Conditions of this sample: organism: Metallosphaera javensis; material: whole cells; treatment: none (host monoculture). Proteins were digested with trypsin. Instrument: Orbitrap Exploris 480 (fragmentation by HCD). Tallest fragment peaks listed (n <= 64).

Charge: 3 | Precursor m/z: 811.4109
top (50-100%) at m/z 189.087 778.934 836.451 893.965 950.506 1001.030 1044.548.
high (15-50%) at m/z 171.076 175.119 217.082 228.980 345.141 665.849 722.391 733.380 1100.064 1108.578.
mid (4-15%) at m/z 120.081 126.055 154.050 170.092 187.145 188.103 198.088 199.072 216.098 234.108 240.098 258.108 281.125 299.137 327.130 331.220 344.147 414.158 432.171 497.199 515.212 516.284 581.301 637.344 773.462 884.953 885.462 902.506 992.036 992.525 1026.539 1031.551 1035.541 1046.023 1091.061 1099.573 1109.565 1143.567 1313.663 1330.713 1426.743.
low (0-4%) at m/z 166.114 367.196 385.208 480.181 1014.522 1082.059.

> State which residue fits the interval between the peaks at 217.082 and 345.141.
The spacing comes out at 128.059. That corresponds to glutamine (Q), residue mass 128.059.

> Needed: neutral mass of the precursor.
Take the m/z, subtract 1.00728, multiply what remains by 3, and you get 2431.211 Da.

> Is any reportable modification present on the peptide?
Negative.

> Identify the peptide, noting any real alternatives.
1. SEQSTIDDILGLEEESLLERR (99%)

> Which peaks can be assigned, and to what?
mz,ion
166.11,y2^2
175.12,y1
188.10,internal-QS-CO
189.09,a2
198.09,internal-QS-H2O
199.07,b2-H2O
216.10,internal-QS
217.08,b2
240.10,internal-EQ-H2O
258.11,internal-EQ
327.13,b3-H2O
331.22,y2
344.15,internal-IDD
345.14,b3
414.16,b4-H2O
432.17,b4
515.21,b5-H2O
516.28,y8^2
637.34,y10^2
665.85,y11^2
722.39,y12^2
773.46,y6
778.93,y13^2
836.45,y14^2
884.95,y15-H2O^2
893.97,y15^2
902.51,y7
950.51,y16^2
992.04,y17-H2O^2
992.53,y17-NH3^2
1001.03,y17^2
1014.52,y8-NH3
1031.55,y8
1035.54,y18-H2O^2
1044.55,y18^2
1099.57,y19-H2O^2
1100.06,y19-NH3^2
1108.58,y19^2
1143.57,y9-NH3
1313.66,y11-NH3
1330.71,y11
1426.74,y12-NH3

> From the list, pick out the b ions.
b2, b3 and b4.

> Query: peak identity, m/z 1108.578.
m/z 1108.578 is y19^2: the last 19 residues (QSTIDDILGLEEESLLERR), charge 2+.